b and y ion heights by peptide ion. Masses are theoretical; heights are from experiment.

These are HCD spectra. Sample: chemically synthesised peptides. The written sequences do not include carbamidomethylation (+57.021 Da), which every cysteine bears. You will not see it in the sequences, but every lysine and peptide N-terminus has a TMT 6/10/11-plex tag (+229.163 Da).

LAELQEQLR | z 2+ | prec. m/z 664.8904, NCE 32
175.119 60 y1
288.203 7 y2
343.254 55 b1
414.291 25 b2
416.262 39 y3
543.334 71 b3
545.304 8 y4
656.418 58 b4
784.477 55 b5
786.447 44 y6
913.519 57 b6
915.489 28 y7
986.527 100 y8
1041.578 42 b7

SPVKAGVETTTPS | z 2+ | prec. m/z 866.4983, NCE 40
203.103 100 y2
304.150 10 y3
317.202 60 b1
499.824 44 b6++
513.323 16 b3
549.358 33 b7++
613.879 67 b8++
664.403 35 b9++
714.927 13 b10++
765.451 3 b11++
870.581 14 b4
941.618 9 b5
998.640 10 b6
1097.708 7 b7
1226.751 7 b8
1327.799 3 b9

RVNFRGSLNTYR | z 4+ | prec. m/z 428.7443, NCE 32
175.119 80 y1
193.639 10 b1++
220.119 5 y3++
300.195 5 b3++
301.522 5 b5+++
320.529 17 b6+++
338.182 49 y2
349.540 15 b7+++
373.729 5 b4++
387.235 10 b8+++
425.249 83 b9+++
439.230 73 y3
451.780 5 b5++
458.932 32 b10+++
480.290 2 b6++
513.286 20 b11+++
523.806 10 b7++
553.273 100 y4
557.294 7 y9++
580.349 29 b8++
614.315 17 y10++
637.370 49 b9++
663.849 17 y11++
666.357 24 y5
687.894 22 b10++
753.389 7 y6
810.410 17 y7

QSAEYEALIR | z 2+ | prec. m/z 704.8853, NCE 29
175.119 100 y1
358.229 75 b1
472.324 75 y4
516.298 12 b3
645.341 75 b4
764.430 25 y6
808.404 12 b5
937.446 75 b6
1008.484 75 b7
1051.542 88 y9
1121.568 88 b8
1234.652 50 b9

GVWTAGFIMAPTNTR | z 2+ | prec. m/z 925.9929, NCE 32
175.119 25 y1
276.167 6 y2
287.192 37 b1
386.260 100 b2
390.210 4 y3
491.257 2 y4
572.339 47 b3
588.310 38 y5
659.347 23 y6
673.387 41 b4
744.424 29 b5
790.388 24 y7
801.446 19 b6
903.472 20 y8
948.514 29 b7
1050.540 8 y9
1061.598 20 b8
1107.562 26 y10
1178.599 20 y11
1192.639 16 b9
1263.676 19 b10
1279.646 18 y12
1465.726 14 y13
1564.794 2 y14

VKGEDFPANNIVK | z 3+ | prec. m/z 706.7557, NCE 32
329.239 3 b1
343.752 2 b2++
372.263 1 b3++
376.276 25 y1
436.784 6 b4++
475.344 52 y2
492.806 9 y7++
494.297 100 b5++
566.340 2 y8++
567.832 45 b6++
588.428 14 y3
616.358 15 b7++
651.877 21 b8++
702.471 15 y4
708.898 24 b9++
765.919 35 b10++
816.514 10 y5
822.461 13 b11++
871.996 3 b12++
887.551 6 y6
895.514 2 y12++
984.604 12 y7
987.588 10 b5
1131.672 7 y8
1134.656 8 b6

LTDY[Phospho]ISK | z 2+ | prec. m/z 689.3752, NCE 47
343.254 55 b1
376.276 39 y1
444.302 16 b2
463.308 49 y2
559.329 100 b3
576.392 12 y3
802.359 14 b4
819.422 7 y4
1002.475 2 b6
1035.496 3 y6

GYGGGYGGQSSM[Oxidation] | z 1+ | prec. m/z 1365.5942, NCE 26
287.192 6 b1
450.255 20 b2
507.276 15 b3
564.298 16 b4
582.219 3 y6
621.319 20 b5
784.383 65 b6
802.304 7 y8
841.404 40 b7
859.325 3 y9
898.426 34 b8
916.346 19 y10
1026.484 100 b9
1079.410 12 y11
1113.516 75 b10
1200.548 82 b11

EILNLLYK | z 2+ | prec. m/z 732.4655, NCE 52
359.213 100 b1
376.276 15 y1
472.297 36 b2
539.339 9 y2
585.381 20 b3
652.423 3 y3
699.424 22 b4
812.508 3 b5

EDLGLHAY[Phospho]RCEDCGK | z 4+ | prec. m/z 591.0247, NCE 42
297.168 3 y3++
359.213 15 b1
376.276 41 y1
433.297 32 y2
447.748 15 b6++
474.240 84 b2
483.266 5 b7++
508.900 6 b10+++
535.556 26 y10+++
577.268 4 y7++
587.324 23 b3
593.328 37 y3
604.781 3 b8++
629.953 3 y13+++
644.345 100 b4
698.783 13 y8++
708.355 8 y4
734.302 44 y9++
757.429 37 b5
762.847 6 b10++
802.831 12 y10++
997.428 6 y6